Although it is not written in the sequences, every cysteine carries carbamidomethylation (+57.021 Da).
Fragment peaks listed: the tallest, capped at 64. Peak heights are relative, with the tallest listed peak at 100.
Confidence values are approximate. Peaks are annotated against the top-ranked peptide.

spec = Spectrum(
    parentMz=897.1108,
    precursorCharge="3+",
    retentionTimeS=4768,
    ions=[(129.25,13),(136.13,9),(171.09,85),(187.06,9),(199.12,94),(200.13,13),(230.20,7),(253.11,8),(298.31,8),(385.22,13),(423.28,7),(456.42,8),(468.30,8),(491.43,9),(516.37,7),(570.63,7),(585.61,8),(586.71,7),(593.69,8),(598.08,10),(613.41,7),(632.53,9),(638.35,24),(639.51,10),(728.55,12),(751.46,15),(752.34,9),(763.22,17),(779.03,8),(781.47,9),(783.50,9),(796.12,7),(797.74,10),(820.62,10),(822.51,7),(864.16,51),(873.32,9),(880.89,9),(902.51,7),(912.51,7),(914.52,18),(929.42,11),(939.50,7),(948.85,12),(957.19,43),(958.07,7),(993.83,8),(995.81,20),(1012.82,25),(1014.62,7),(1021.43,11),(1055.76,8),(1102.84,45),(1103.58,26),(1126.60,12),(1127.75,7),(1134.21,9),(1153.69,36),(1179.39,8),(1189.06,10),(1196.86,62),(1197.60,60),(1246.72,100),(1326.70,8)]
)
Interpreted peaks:
491.43,y4
638.35,y5 +F
751.46,y6 +L
1126.60,y9 +MDE
1197.60,y10 +A
1326.70,y11 +E
820.62,y15++
864.16,y16++ +S
957.19,y18++ +SV
1021.43,y19++ +Q
1102.84,y20++ +Y
1196.86,y22++ +ST
199.12,b2 +VV
298.31,b3 +V
385.22,b4 +S
468.30,b5-H2O
171.09,a2
136.13,imm. Y
639.51,y5 13C
752.34,y6 13C
1127.75,y9 13C
ID: VVVSTYQSVSGAGKEAMDELFSQTR 99%
Precursor error: +1.5 ppm
Precursor neutral mass: 2688.311 Da

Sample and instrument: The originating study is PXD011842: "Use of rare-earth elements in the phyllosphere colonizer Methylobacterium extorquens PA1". This one is from Methylorubrum extorquens PA1. Conditions of this sample: strain: PA1; material: bacterial cells. Protein digestion was performed with trypsin. Run on Orbitrap Fusion, fragmented with HCD. MS2 resolution: low (0.5 m/z tolerance).